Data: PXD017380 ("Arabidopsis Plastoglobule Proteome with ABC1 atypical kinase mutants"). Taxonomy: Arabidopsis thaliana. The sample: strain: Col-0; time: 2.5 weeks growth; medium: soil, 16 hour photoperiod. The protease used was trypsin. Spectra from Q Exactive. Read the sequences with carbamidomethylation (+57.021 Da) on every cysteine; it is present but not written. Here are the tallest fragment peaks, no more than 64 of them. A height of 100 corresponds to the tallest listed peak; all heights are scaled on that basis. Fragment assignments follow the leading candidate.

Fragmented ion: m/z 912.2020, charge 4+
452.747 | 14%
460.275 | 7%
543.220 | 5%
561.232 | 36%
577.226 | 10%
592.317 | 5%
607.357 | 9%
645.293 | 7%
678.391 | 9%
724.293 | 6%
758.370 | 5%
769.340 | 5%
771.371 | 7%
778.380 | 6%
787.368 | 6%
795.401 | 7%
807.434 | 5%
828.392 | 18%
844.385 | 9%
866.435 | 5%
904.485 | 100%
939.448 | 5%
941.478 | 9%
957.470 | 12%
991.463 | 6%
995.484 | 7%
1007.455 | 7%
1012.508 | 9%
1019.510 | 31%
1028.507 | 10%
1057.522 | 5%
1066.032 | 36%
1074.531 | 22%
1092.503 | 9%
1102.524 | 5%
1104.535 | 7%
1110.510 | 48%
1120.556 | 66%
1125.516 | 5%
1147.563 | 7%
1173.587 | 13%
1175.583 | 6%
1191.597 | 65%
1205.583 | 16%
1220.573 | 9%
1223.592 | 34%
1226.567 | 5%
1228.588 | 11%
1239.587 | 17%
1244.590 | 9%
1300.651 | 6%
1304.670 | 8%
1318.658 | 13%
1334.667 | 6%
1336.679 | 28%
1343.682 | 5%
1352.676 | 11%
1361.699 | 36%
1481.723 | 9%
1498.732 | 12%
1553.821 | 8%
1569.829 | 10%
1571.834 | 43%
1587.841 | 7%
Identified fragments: no assignments
Suggested sequence: unknown
Measured neutral mass: 3644.779 Da